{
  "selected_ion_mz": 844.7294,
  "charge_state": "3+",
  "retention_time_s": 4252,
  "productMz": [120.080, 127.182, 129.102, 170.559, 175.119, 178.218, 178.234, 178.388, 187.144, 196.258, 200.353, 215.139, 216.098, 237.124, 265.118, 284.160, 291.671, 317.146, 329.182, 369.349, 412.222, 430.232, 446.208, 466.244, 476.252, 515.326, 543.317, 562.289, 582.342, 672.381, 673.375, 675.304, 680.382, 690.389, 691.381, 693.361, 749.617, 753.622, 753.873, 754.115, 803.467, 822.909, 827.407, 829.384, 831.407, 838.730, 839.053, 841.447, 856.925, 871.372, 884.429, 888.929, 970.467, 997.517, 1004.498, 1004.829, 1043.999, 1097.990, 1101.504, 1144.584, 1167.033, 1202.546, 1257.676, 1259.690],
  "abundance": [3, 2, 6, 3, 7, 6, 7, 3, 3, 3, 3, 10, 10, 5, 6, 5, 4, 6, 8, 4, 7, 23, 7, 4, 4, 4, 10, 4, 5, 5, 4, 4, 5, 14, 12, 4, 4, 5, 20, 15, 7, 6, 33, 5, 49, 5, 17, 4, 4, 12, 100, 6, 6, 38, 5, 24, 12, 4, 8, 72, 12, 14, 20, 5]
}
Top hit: KAMDFYDPARHEEFDFISGTR (confidence 90%)
Molecular formula: C113H162N30O35S; Calculated mass: 2531.1540 Da; Error: +4.9 ppm; Explained intensity: 23%; Precursor neutral mass: 2531.166 Da; Residues the ladder does not order: P8-D15, F16-T20
Peak identities: 120.080 -> imm F, 175.119 -> y1, 446.208 -> b4, 680.382 -> y6, 822.909 -> y14-NH3^2+, 831.407 -> y14^2+, 838.730 -> parent-H2O^3+, 839.053 -> parent-NH3^3+, 871.372 -> b7, 888.929 -> y15^2+, 970.467 -> y16^2+, 1043.999 -> y17^2+, 1101.504 -> y18^2+, 1167.033 -> y19^2+, 1202.546 -> y20^2+

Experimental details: This sample is of Mus musculus origin. Recorded for this sample: strain: MIN6; material: small extracellular vesicles from beta cells; treatment: pro-inflammatory cytokines. enzyme=trypsin. Peptides were fragmented with HCD and the spectra were recorded on Orbitrap Fusion Lumos.